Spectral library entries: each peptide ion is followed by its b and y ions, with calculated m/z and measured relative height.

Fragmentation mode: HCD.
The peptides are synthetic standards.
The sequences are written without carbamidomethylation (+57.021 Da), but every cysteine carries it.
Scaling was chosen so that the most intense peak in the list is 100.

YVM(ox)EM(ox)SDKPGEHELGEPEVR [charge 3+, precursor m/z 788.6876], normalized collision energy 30
(175.119 34) y1
(263.139 84) b2
(274.187 95) y2
(410.174 52) b3
(500.283 84) y4
(533.270 48) y9(2+)
(539.217 26) b4
(626.302 10) y11(2+)
(674.828 89) y12(2+)
(686.347 99) y6
(738.876 97) y13(2+)
(783.316 43) b13(2+)
(796.389 27) y14(2+)
(799.431 91) y7
(839.905 82) y15(2+)
(913.423 44) y16(2+)
(928.473 66) y8
(932.890 13) b16(2+)
(977.944 88) y17(2+)
(1045.938 12) b18(2+)
(1051.462 100) y18(2+)
(1065.532 18) y9
(1348.649 42) y12

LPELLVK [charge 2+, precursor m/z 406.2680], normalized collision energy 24
(147.113 4) y1
(211.144 5) b2
(246.181 2) y2
(301.200 1) y5(2+)
(340.187 2) b3
(349.726 100) y6(2+)
(359.265 1) y3
(453.271 2) b4
(472.349 3) y4
(566.355 2) b5
(601.392 13) y5
(665.423 1) b6
(698.445 52) y6

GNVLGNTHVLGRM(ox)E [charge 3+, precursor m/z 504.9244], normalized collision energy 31
(172.072 90) b2
(271.140 33) b3
(295.096 2) y2
(384.224 2) b4
(429.219 16) y7(2+)
(451.197 2) y3
(479.742 11) y8(2+)
(508.218 23) y4
(536.764 7) y9(2+)
(565.275 100) y10(2+)
(621.302 41) y5
(621.817 89) y11(2+)
(671.351 21) y12(2+)
(720.371 27) y6
(857.430 12) y7
(958.477 2) y8
(1129.542 3) y10

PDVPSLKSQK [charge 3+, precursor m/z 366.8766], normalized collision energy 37
(147.113 16) y1
(213.087 100) b2
(245.653 1) y4(2+)
(275.171 6) y2
(302.195 1) y5(2+)
(312.155 36) b3
(345.711 2) y6(2+)
(362.203 40) y3
(394.237 9) y7(2+)
(409.208 5) b4
(490.298 15) y4
(496.240 2) b5
(603.382 8) y5
(690.414 18) y6
(787.467 8) y7

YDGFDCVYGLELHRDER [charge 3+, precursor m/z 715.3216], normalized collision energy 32
(175.119 16) y1
(279.098 28) b2
(304.162 21) y2
(336.119 23) b3
(413.220 3) y6(2+)
(562.794 24) y9(2+)
(644.326 55) y10(2+)
(693.860 29) y11(2+)
(773.875 70) y12(2+)
(831.389 92) y13(2+)
(904.923 19) y14(2+)
(933.434 100) y15(2+)
(990.947 47) y16(2+)